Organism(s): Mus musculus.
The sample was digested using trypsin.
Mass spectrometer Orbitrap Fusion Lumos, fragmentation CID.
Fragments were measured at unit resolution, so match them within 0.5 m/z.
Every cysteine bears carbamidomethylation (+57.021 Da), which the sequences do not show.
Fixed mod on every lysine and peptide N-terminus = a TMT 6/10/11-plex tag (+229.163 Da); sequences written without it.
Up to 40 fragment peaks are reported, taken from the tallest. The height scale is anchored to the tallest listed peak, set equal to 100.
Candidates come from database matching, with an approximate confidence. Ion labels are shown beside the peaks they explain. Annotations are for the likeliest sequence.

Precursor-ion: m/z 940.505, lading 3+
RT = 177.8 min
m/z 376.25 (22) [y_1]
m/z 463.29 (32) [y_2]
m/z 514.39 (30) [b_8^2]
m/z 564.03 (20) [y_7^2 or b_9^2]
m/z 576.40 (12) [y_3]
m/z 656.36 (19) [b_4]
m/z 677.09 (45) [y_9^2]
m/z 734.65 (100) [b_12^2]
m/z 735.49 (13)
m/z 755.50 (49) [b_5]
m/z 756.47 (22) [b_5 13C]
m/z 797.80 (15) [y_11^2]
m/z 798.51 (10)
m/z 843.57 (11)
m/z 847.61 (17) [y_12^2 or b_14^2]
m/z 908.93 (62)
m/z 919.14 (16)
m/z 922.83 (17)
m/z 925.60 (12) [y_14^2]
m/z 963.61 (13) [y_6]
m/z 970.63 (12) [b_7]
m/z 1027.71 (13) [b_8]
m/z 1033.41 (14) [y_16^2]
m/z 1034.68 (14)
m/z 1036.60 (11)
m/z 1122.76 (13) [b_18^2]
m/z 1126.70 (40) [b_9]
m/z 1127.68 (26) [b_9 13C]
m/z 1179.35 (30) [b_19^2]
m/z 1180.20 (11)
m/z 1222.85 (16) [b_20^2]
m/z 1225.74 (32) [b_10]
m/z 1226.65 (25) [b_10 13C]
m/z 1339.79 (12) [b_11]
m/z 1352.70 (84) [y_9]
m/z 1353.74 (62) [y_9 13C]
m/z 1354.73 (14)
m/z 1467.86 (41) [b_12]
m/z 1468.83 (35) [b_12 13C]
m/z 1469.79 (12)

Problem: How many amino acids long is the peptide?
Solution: It contains 21 residues.

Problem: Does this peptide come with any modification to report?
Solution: No, none.

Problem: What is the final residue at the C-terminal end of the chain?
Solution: K = lysine.

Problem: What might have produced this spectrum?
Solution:
  AELLVSQGVVNQPEYEEEISK (very high)